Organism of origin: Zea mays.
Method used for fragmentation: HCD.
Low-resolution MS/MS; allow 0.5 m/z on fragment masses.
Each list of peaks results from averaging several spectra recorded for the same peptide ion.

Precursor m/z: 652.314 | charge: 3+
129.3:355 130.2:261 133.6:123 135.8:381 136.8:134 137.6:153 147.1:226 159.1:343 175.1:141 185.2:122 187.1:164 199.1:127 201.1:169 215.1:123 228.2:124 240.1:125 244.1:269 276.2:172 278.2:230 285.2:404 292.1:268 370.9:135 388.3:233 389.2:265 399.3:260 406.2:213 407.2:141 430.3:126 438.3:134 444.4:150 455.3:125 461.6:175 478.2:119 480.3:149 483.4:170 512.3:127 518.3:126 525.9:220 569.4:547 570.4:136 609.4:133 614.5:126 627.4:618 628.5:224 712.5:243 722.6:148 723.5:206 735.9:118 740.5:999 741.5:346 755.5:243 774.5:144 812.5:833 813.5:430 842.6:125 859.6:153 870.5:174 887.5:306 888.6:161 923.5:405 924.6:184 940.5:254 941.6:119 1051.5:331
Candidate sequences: {"FHNLDLFQQGWYQMK": 0.99}
Modifications: none; Bond coverage: 13 of 14
Labelled peaks:
147.1 → y1
159.1 → imm. W
278.2 → y2
285.2 → b2
370.9 → b6++
388.3 → y3-H2O
389.2 → y3-NH3
399.3 → b3
406.2 → y3
444.4 → b7++
512.3 → b4
569.4 → y4
570.4 → y4 iso1
609.4 → b5-H2O
627.4 → b5
628.5 → b5 iso1
712.5 → a6
722.6 → y11++
740.5 → b6
741.5 → b6 iso1
755.5 → y5
812.5 → y6
813.5 → y6 iso1
887.5 → b7
888.6 → b7 iso1
940.5 → y7
941.6 → y7 iso1